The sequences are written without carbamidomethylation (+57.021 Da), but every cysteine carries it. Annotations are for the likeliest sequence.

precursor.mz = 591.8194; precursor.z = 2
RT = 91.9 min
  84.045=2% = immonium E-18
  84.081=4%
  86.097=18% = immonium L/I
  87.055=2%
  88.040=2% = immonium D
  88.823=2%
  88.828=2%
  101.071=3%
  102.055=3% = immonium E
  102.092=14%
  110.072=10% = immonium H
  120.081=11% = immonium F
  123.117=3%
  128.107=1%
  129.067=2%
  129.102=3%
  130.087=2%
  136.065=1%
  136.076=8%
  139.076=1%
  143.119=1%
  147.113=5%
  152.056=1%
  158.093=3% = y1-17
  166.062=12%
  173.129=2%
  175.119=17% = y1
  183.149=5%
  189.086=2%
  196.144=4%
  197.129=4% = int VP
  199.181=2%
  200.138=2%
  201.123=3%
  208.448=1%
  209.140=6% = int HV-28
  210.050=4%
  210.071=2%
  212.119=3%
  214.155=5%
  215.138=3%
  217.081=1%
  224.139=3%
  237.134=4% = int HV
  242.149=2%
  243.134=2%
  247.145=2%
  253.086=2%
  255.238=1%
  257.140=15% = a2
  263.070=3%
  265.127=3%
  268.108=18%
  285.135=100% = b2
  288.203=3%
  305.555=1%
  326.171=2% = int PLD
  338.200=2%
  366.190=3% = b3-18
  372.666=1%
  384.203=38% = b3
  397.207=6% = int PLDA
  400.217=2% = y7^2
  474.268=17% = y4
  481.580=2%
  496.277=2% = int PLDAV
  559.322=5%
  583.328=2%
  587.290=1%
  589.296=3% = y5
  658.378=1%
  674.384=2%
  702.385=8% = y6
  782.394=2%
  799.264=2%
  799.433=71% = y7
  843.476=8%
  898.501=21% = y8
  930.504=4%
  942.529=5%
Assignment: FHVPLDAVER
Confidence: confident
Alternatives: none in contention
Modified residues: none
Molecular formula: C54H83N15O15
Theoretical neutral mass: 1181.6193 Da
Share of listed intensity explained: 67%
Bonds covered: 6 of 9
Organism: Caenorhabditis elegans
Neutral mass: 1181.624 Da
Order taken from the database: F1-H2, A7-E9

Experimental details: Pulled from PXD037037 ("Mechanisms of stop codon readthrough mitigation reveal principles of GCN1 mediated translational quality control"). Species listed for the study: Caenorhabditis elegans and Homo sapiens. Cleaved with trypsin. These are HCD spectra acquired on Q Exactive HF.